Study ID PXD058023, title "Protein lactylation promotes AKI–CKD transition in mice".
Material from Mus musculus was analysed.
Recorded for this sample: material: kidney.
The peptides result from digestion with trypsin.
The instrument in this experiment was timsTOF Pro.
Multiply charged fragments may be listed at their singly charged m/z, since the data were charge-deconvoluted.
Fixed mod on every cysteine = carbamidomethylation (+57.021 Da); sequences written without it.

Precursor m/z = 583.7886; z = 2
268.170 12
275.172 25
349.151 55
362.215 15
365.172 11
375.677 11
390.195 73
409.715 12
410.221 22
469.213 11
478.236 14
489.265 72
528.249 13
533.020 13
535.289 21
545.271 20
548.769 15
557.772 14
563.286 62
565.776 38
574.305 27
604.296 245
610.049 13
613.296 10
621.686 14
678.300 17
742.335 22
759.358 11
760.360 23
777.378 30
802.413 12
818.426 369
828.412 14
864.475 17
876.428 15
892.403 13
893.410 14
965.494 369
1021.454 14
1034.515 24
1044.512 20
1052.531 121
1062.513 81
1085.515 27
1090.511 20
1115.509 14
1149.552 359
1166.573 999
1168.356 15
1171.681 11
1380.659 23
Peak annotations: 275.172 = y2, 390.195 = y3, 489.265 = y4, 604.296 = y5, 818.426 = y6, 409.715 = y6^2, 965.494 = y7, 1052.531 = y8, 349.151 = b3, 563.286 = b4, 678.300 = b5, 777.378 = b6, 892.403 = b7, 1034.515 = y8-H2O, 545.271 = b4-H2O, 759.358 = b6-H2O, 760.360 = b6-NH3, 535.289 = a4, 1166.573 = parent, 893.410 = b7+i
Rank 1: NSFK(hib)DVDQK
Estimated probability: 90%
Runners-up: n/a
Bonds covered: 7 of 8
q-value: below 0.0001
Observed mass: 1165.563 Da
Order not fixed by the main ion series: Q8-K9